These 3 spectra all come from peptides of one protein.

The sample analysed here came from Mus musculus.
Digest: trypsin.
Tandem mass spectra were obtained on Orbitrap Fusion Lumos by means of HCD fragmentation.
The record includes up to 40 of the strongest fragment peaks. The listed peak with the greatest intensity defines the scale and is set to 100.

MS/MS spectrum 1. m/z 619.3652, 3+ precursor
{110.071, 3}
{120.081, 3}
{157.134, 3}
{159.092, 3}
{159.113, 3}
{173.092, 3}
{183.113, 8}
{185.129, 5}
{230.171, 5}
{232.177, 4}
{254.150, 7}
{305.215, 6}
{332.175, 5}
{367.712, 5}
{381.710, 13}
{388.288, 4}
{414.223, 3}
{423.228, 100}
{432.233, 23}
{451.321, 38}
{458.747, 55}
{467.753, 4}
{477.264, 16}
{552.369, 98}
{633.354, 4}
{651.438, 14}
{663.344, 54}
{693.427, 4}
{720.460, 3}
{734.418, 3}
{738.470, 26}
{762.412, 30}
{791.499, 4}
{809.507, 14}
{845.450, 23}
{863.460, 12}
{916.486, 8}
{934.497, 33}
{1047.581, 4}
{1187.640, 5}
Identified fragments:
552.369 y2
663.344 b3
451.321 y1
934.497 b6
762.412 b4
738.470 y4
845.450 b5-H2O
477.264 b2
651.438 y3
809.507 y5
863.460 b5
916.486 b6-H2O
305.215 tag ion
1187.640 b9-H2O
185.129 internal AL
1047.581 b7
791.499 y5-H2O
157.134 internal AL-CO
173.092 internal TA
720.460 y4-H2O
159.092 imm(W)
734.418 a4
Best candidate: (+304.21)-GDWVTALASVTK(+304.21)
How sure: firm
Could also be: -

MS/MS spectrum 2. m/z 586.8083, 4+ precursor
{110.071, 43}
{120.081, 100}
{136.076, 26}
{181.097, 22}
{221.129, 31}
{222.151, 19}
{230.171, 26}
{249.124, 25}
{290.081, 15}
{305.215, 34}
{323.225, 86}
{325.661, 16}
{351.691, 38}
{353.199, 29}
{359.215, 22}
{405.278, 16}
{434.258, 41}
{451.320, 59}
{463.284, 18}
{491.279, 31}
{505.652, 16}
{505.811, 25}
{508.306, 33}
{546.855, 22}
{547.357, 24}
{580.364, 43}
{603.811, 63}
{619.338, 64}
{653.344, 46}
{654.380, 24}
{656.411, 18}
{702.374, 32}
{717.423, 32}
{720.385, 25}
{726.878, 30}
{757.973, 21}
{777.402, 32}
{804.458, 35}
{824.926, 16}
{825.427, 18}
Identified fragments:
120.081 imm(F)
619.338 b3
603.811 y7^2
451.320 y1
653.344 y8^2
110.071 imm(H)
580.364 y2
434.258 b1
804.458 y4
305.215 tag ion
702.374 b4-H2O
717.423 y3
777.402 y10^2
491.279 b2
221.129 internal TF-CO
726.878 y9^2
720.385 b4
249.124 internal TF
359.215 y3^2
463.284 a2
290.081 internal C(+57.02)E
Best candidate: (+304.21)-EGQTATFVC(+57.02)ELSHEK(+304.21)
How sure: firm
Could also be: -

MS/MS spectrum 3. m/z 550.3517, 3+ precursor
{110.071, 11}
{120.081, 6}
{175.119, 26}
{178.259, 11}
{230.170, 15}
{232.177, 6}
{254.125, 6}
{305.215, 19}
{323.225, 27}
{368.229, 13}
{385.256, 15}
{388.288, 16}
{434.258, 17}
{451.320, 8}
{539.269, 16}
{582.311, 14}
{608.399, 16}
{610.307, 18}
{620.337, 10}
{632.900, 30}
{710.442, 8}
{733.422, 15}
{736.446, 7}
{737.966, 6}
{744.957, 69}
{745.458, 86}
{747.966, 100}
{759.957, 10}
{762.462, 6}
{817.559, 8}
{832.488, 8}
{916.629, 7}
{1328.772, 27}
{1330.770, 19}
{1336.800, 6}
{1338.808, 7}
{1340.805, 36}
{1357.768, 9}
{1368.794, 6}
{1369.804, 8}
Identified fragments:
632.900 b5^2
175.119 y1
305.215 tag ion
434.258 b1
608.399 y7^2
733.422 b3
385.256 y3
368.229 y3-NH3
620.337 b2
832.488 b4
817.559 y4
916.629 y5
737.966 b7^2
Best candidate: (+304.21)-EWLVK(+304.21)PIR
How sure: firm
Could also be: -

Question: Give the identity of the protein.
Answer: Titin (Ttn, A2ASS6).